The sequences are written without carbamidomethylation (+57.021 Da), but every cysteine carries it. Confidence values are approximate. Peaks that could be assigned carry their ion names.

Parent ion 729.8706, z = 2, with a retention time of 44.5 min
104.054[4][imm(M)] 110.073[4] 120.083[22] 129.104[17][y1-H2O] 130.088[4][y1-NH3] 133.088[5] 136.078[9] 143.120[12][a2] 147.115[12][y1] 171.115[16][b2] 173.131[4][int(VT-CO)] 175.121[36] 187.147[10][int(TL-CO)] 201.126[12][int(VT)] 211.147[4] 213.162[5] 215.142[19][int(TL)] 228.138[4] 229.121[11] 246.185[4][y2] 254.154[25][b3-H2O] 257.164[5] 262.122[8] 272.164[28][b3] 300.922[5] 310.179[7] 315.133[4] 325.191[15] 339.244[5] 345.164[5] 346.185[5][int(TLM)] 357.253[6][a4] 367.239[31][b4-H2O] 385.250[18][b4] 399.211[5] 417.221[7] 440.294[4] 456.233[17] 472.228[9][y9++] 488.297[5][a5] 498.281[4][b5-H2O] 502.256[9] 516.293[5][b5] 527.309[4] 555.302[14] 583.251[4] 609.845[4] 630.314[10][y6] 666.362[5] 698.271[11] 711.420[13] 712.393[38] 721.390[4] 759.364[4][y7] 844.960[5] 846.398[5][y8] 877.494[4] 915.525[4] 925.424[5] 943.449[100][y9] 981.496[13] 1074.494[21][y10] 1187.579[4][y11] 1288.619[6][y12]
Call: AVTLMPSEGPDDVK
Conf.: 0.99
Modifications: none
Chemical formula: C62H103N15O23S
Monoisotopic mass: 1457.7072 Da
Matched intensity: 55%
Cleavages seen: 9 of 13
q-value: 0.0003
Protein: PTS system mannose-specific EIIAB component (RAK27_14615, A0AAW9JTM5)
Location: 32-45
Species: Carnobacterium maltaromaticum
Precursor neutral mass: 1457.727 Da
Residues the ladder does not order: A1-V2, G9-D12

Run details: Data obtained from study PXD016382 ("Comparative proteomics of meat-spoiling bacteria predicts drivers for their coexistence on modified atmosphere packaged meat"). The enzyme used for digestion was trypsin. Measured on Q Exactive HF-X (HCD).